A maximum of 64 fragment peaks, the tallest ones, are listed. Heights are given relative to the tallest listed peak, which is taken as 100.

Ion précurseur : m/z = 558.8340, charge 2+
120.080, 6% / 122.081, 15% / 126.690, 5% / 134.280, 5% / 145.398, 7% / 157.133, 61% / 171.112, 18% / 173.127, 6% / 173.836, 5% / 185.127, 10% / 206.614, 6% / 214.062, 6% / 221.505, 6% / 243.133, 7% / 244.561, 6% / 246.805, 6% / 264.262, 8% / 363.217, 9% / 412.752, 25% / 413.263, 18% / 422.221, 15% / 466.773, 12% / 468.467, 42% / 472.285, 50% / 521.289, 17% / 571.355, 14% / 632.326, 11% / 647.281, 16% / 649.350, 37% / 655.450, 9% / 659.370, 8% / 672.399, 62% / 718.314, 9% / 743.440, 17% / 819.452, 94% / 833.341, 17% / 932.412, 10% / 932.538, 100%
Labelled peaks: 157.133 -> a2; 171.112 -> internal LG; 185.127 -> b2; 422.221 -> y4; 466.773 -> y9^2; 521.289 -> y5; 632.326 -> y6-NH3; 649.350 -> y6; 819.452 -> y8; 932.538 -> y9
Call: AILGIQVSTSK - 99%
Mods: none
Chemical formula: C49H89N13O16
Error: -1.4 ppm
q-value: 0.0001

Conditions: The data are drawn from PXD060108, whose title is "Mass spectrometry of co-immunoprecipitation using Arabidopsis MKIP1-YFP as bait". Species: Arabidopsis thaliana. Sample details: strain: Col-0; extract: anti-YFP co-immunoprecipitate. Protease used: trypsin. The measurements were made on Q Exactive. These are deconvoluted peaks, so an ion of higher charge, the precursor included, can appear at its 1+ m/z.